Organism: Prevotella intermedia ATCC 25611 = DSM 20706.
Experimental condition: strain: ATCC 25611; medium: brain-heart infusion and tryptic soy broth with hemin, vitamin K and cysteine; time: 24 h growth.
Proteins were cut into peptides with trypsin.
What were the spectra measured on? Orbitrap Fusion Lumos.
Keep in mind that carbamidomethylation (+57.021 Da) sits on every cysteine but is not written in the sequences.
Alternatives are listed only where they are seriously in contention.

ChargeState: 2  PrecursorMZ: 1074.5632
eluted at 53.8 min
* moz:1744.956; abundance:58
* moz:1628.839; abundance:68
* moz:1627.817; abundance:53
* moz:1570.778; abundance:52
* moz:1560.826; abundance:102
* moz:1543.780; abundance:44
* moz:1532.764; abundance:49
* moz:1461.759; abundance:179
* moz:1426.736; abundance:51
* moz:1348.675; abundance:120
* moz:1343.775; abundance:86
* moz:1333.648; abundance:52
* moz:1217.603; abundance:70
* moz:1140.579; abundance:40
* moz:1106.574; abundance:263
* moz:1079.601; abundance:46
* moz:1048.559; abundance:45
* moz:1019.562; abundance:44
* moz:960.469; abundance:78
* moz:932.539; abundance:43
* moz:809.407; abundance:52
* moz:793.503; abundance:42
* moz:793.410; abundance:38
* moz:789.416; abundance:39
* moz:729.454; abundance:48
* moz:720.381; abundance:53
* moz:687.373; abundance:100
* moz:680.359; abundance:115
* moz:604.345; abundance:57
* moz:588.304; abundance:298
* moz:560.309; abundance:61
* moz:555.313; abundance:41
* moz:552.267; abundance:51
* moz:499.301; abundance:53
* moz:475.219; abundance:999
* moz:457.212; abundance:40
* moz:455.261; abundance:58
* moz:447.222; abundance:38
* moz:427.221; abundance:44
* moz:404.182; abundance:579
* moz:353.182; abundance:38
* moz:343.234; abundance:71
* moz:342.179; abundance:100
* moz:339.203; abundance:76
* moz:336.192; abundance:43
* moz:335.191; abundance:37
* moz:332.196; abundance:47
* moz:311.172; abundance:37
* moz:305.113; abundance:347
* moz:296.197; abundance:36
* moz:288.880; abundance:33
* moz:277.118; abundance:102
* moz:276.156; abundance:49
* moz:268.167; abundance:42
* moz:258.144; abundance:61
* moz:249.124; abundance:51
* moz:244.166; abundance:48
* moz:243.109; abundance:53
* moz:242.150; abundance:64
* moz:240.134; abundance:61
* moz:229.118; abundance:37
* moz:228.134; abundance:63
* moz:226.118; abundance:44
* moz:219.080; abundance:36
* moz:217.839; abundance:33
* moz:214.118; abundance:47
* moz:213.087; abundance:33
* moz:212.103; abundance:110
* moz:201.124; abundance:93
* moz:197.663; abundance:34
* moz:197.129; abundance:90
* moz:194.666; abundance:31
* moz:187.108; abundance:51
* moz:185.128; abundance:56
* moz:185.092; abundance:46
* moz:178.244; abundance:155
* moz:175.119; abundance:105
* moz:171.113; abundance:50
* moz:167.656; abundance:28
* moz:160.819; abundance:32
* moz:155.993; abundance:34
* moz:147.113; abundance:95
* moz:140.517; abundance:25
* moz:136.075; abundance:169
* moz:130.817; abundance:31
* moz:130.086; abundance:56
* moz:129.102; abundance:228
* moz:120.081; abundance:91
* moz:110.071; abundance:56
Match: [+26.0157]-YDVAIVLNQPSLEKFEEK, fairly high
Precursor mass error: -1.5 ppm
Matched intensity: 63%
Cleavages seen: 12 of 17
Assigned peaks: b4+ 475.219, b3+ 404.182, b2+ 305.113, b5+ 588.304, y9+ 1106.574, y1-H2O+ 129.102, y12+ 1461.759, Imm-Y 136.075, y11+ 1348.675, y5+ 680.359, a2+ 277.118, y13+ 1560.826, b6+ 687.373, y1+ 147.113, int SL 201.124, Imm-F 120.081, y10-NH3+ 1217.603, int LN 228.134, a5+ 560.309, y2-H2O+ 258.144, int VLNQ 455.261, y15+ 1744.956, int AI 185.128, y1-NH3+ 130.086, int NQ 243.109, y6+ 809.407, y4+ 552.267, int VA 171.113, y2+ 276.156, int PS 185.092, int PSLE 427.221, int QP 226.118, int PSLEK 555.313, b4-H2O+ 457.212, a4+ 447.222